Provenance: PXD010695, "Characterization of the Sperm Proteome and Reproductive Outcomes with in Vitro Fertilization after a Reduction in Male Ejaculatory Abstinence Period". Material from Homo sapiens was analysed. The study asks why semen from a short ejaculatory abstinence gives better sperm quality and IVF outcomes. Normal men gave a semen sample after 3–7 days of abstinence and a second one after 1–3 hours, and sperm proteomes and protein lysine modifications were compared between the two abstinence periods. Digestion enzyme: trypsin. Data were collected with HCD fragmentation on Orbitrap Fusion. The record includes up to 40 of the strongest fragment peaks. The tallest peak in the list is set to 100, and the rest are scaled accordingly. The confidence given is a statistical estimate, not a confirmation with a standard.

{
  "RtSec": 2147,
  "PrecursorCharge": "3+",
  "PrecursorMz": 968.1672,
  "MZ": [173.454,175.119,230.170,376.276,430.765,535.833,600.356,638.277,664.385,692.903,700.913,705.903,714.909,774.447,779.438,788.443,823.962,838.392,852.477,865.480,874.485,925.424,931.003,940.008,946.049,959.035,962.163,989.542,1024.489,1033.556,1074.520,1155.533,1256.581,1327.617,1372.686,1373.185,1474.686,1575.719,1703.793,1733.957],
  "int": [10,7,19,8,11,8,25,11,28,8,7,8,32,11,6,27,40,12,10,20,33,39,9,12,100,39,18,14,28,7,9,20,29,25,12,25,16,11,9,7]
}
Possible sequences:
#1 [+229.1629]-GSEK[+229.1629]PLEQTFATMVSSLGSGMMR - confident, 99%
Mods: a TMT 6/10/11-plex tag on the N-terminus and a TMT 6/10/11-plex tag on K4
Chemical formula: C118[13C]8H210N30[15N]2O39S3
Calculated mass: 2901.4804 Da
Explained intensity: 66%
Cleavages seen: 13 of 22
From protein: Phosphatidylinositol-3-phosphatase SAC1 (SACM1L, Q9NTJ5)
Location: 312-334
Taxon: Homo sapiens
Order not shown by the fragments: G1-K4, P5-L6, S16-L17, G18-M22
Matched peaks:
ion	m/z
y1+ +R	175.119
y6+	638.277
y8+ +SL	838.392
y9+ +S	925.424
y10+ +V	1024.489
y11+ +M	1155.533
y12+ +T	1256.581
y13+ +A	1327.617
y14+ +F	1474.686
y16+ +QT	1703.793
b4++	430.765
b6++ +PL	535.833
b7++ +E	600.356
b8++ +Q	664.385
b9++ +T	714.909
b10++ +F	788.443
b11++ +A	823.962
b12++ +T	874.485
b13++ +M	940.008
b14++ +V	989.542
b9-H2O++	705.903
b10-H2O++	779.438
b12-H2O++	865.480
b13-H2O++	931.003
precursor-H2O+++	962.163
cleaved tag	230.170